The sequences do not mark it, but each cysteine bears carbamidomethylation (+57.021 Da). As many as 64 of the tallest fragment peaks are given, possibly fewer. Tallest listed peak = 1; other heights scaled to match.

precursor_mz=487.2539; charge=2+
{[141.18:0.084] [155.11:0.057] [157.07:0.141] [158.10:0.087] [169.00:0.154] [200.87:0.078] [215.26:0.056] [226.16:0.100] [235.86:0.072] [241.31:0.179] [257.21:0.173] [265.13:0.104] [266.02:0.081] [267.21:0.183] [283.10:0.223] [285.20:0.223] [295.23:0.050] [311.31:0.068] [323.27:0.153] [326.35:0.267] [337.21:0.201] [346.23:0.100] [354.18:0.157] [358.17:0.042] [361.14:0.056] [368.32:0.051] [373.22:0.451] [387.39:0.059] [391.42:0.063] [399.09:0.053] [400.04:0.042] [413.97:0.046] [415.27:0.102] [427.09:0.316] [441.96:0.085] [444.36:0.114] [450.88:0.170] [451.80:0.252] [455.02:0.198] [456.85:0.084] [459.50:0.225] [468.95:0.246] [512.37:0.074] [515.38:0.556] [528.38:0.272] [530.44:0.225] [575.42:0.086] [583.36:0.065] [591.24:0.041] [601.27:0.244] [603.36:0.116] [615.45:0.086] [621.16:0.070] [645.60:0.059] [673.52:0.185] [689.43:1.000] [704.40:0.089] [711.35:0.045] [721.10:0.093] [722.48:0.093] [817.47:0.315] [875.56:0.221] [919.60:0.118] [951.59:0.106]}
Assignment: VGGASSAAPEK (0.99)
Modifications: none
Calculated mass: 972.4876 Da
Matched intensity: 40%
Bonds covered: 5 of 10
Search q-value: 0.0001
Annotated peaks:
{[141.18:0.084](unassigned) [155.11:0.057](unassigned) [157.07:0.141](b2) [158.10:0.087](unassigned) [169.00:0.154](unassigned) [200.87:0.078](unassigned) [215.26:0.056](unassigned) [226.16:0.100](unassigned) [235.86:0.072](unassigned) [241.31:0.179](unassigned) [257.21:0.173](a4) [265.13:0.104](unassigned) [266.02:0.081](unassigned) [267.21:0.183](b4-H2O) [283.10:0.223](unassigned) [285.20:0.223](b4) [295.23:0.050](unassigned) [311.31:0.068](unassigned) [323.27:0.153](unassigned) [326.35:0.267](unassigned) [337.21:0.201](unassigned) [346.23:0.100](unassigned) [354.18:0.157](b5-H2O) [358.17:0.042](unassigned) [361.14:0.056](unassigned) [368.32:0.051](unassigned) [373.22:0.451](y3) [387.39:0.059](unassigned) [391.42:0.063](unassigned) [399.09:0.053](unassigned) [400.04:0.042](unassigned) [413.97:0.046](unassigned) [415.27:0.102](unassigned) [427.09:0.316](unassigned) [441.96:0.085](unassigned) [444.36:0.114](y4) [450.88:0.170](unassigned) [451.80:0.252](unassigned) [455.02:0.198](unassigned) [456.85:0.084](unassigned) [459.50:0.225](unassigned) [468.95:0.246](unassigned) [512.37:0.074](b7-H2O) [515.38:0.556](y5) [528.38:0.272](unassigned) [530.44:0.225](b7) [575.42:0.086](unassigned) [583.36:0.065](b8-H2O) [591.24:0.041](unassigned) [601.27:0.244](b8) [603.36:0.116](unassigned) [615.45:0.086](unassigned) [621.16:0.070](unassigned) [645.60:0.059](unassigned) [673.52:0.185](unassigned) [689.43:1.000](y7) [704.40:0.089](unassigned) [711.35:0.045](unassigned) [721.10:0.093](unassigned) [722.48:0.093](unassigned) [817.47:0.315](y9) [875.56:0.221](unassigned) [919.60:0.118](unassigned) [951.59:0.106](unassigned)}

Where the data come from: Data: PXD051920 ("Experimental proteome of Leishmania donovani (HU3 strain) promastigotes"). Sampled organism(s): Leishmania donovani. Conditions of this sample: strain: HU3; material: promastigote cells; time: mid-logarithmic growth phase; medium: RPMI with 10% fetal bovine serum and hemin. The proteins had been digested by trypsin. Instrument for these spectra: LTQ Orbitrap Velos. The fragment scans are low resolution (about ±0.5 m/z).